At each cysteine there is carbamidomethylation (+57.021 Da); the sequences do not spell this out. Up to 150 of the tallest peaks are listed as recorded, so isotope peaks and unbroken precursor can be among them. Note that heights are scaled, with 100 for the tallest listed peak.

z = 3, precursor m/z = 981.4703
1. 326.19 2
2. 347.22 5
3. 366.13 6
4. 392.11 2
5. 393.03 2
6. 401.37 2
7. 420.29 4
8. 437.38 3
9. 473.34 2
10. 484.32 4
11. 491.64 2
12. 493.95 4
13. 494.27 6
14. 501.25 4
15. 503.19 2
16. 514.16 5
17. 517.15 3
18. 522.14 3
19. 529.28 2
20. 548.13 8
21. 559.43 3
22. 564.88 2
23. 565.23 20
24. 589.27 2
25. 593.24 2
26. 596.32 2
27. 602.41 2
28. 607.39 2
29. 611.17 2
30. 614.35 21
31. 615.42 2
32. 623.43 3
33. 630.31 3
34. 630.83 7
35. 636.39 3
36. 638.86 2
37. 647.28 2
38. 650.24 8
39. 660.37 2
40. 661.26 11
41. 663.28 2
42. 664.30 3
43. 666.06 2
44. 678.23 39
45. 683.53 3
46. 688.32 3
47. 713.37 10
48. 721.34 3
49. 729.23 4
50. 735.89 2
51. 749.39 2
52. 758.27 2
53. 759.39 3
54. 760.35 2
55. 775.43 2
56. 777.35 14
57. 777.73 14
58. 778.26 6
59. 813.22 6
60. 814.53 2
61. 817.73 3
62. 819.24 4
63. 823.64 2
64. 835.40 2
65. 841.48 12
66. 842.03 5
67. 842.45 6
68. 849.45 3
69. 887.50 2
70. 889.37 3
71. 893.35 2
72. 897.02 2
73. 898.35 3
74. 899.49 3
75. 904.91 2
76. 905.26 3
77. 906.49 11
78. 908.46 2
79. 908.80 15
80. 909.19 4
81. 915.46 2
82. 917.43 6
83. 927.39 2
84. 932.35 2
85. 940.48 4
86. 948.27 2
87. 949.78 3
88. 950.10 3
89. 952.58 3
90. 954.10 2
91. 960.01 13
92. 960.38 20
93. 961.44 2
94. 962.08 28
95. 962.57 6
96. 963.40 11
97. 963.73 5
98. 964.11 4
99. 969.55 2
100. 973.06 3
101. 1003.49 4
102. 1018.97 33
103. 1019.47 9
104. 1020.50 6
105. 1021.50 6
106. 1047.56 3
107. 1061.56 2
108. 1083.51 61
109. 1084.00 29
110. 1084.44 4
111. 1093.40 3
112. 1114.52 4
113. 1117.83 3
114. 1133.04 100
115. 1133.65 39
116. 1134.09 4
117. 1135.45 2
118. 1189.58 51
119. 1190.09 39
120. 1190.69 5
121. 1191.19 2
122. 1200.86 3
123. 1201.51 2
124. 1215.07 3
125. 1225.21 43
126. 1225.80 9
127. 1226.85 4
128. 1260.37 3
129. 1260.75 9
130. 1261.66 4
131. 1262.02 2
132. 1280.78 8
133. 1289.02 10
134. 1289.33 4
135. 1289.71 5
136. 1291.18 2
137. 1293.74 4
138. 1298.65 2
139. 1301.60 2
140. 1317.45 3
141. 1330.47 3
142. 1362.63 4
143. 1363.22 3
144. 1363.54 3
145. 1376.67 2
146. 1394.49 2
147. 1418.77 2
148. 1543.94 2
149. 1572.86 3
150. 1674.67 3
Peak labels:
- 849.45: y7
- 777.73: y13++
- 962.08: y17++
- 1018.97: y18++
- 1083.51: y19++
- 1133.04: y20++
- 1189.58: y21++
- 1225.21: y22++
- 1289.02: y23++
- 908.80: y24+++
- 366.13: b3
- 494.27: b4
- 565.23: b5
- 678.23: b6
- 777.35: b7
- 906.49: b8
- 661.26: b6-NH3
Possible identities:
  AM(ox)M(ox)QAIVENPSLASTYRPTSVTCVQR 0.99
PTMs: oxidation on M2 and oxidation on M3
Formula: C122H204N36O42S3
Mass error: -7.0 ppm
Bonds covered: 10 of 25
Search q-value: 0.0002
Source protein: CBS domain-containing protein (AB1Y20_022594, A0AB34JGP7)
Protein's organism: Prymnesium parvum
Stretches of unproven order: A1-M2, P10-A13, S14-T19, S20-R26

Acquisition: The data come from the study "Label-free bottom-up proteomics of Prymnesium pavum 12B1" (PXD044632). The sample material stems from Prymnesium parvum. Protease used: trypsin. MS/MS on Orbitrap Fusion, fragmentation by CID. Fragment tolerance: 0.5 m/z.